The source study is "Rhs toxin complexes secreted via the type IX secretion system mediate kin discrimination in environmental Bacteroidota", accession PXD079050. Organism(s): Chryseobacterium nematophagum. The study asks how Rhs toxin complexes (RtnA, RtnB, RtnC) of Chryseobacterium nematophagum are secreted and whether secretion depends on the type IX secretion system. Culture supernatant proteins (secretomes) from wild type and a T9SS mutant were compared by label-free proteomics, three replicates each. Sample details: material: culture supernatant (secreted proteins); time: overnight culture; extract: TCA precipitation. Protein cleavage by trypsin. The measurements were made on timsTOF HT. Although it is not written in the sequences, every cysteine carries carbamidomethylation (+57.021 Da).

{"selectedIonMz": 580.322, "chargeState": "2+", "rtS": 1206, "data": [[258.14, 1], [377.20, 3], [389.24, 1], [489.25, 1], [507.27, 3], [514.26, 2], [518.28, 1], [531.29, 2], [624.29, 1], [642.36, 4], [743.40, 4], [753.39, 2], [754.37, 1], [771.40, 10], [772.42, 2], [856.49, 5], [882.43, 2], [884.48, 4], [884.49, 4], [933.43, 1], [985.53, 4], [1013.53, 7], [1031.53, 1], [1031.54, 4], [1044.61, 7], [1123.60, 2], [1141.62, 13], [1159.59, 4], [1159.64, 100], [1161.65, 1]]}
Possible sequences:
- DRLEKELEK, probability 99%
Elemental formula: C49H86N14O18 | Share of listed intensity explained: 81% | Bond coverage: 6 of 8 | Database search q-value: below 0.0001 | Protein match: Large ribosomal subunit assembly factor BipA (typA, A0A3M7TIZ1) | Precursor neutral mass: 1158.629 Da
What each peak is: y3 at 389.24 | y4 at 518.28 | y8 at 1044.61 | b4 at 514.26 | b5 at 642.36 | b6 at 771.40 | b7 at 884.49 | b8 at 1013.53 | b8(2+) at 507.27 | y2-18 at 258.14 | b6-18 at 753.39 | b6-17 at 754.37 | b6-18(2+) at 377.20 | a6 at 743.40 | a7 at 856.49 | a8 at 985.53 | p at 1159.64